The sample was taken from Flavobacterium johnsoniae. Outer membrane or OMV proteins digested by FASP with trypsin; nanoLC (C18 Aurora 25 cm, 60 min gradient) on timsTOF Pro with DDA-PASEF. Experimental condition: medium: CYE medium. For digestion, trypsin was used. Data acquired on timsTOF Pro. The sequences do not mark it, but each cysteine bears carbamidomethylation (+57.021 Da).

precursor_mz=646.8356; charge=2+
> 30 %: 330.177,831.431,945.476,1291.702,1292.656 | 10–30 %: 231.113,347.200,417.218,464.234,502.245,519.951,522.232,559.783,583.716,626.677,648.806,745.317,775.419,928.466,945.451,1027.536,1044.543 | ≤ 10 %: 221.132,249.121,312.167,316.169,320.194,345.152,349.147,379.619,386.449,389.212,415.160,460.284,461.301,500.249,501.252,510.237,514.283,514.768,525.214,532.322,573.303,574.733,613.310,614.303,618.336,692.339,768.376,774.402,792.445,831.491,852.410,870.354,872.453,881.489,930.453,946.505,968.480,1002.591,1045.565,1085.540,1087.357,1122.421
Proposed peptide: FTVNGQDALATR
Confidence in the match: confident
Close rivals: none in contention
Mods: none
Formula: C55H89N17O19
Calculated monoisotopic mass: 1291.6521 Da
Mass error: +3.5 ppm
Explained intensity: 50%
Backbone bonds with an ion: 7 of 11
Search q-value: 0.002
Protein: Outer membrane protein beta-barrel domain-containing protein (BKM63_07515, A0A1J7CAI1)
Termini: one end was not made by the enzyme
Annotation:
221.132,a2
231.113,b2-H2O
249.121,b2
320.194,a3
330.177,b3-H2O
347.200,y3
460.284,y4
464.234,y9-H2O²⁺
501.252,b5-H2O
573.303,y11²⁺
745.317,b7-NH3
774.402,y7
831.431,y8
928.466,b9-H2O
945.476,y9
1027.536,y10-NH3
1044.543,y10
1292.656,p